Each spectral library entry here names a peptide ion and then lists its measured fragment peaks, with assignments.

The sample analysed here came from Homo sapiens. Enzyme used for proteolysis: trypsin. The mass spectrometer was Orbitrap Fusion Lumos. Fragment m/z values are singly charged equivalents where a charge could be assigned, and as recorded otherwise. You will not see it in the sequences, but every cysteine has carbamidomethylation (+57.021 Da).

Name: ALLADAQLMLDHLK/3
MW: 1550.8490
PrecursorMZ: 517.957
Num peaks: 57
147.113 4 y1
157.134 80 a2
159.076 1 int(AD-CO)
185.128 42 b2
187.071 4 int(AD)
199.180 4 int(LL-CO)
200.103 5 int(AQ)
227.176 2 int(LL)
251.150 2 int(HL)
253.191 1
258.108 3 int(ADA)
260.197 3 y2
275.135 3
298.212 6 b3
300.155 13 int(LAD)
313.188 2 y5++
315.130 5 int(DAQ)
343.198 3
366.177 2 int(LDH)
371.192 5 int(LADA)
386.166 3 int(ADAQ)
388.219 3
397.256 8 y3
428.214 3 int(DAQL)
454.229 1
458.807 2
479.259 1 int(LDHL)
482.223 2
484.275 1 b5
490.274 1 y8-H2O++
499.248 11
512.282 13 y4
555.312 1 b6
610.301 4
612.335 5
618.824 2 y11-H2O++
619.320 2 y11-NH3++
619.815 2
625.366 25 y5
630.292 1
723.384 2
743.375 2
756.406 57 y6
869.490 62 y7
979.538 2 y8-H2O
980.523 17 y8-NH3
997.547 19 y8
1034.548 10
1068.585 26 y9
1108.543 5
1166.586 7 y10-NH3
1183.613 54 y10
1221.626 4
1254.649 71 y11
1349.715 7 y12-H2O
1367.733 100 y12
1480.812 6 y13
Confidence: almost certain, 99%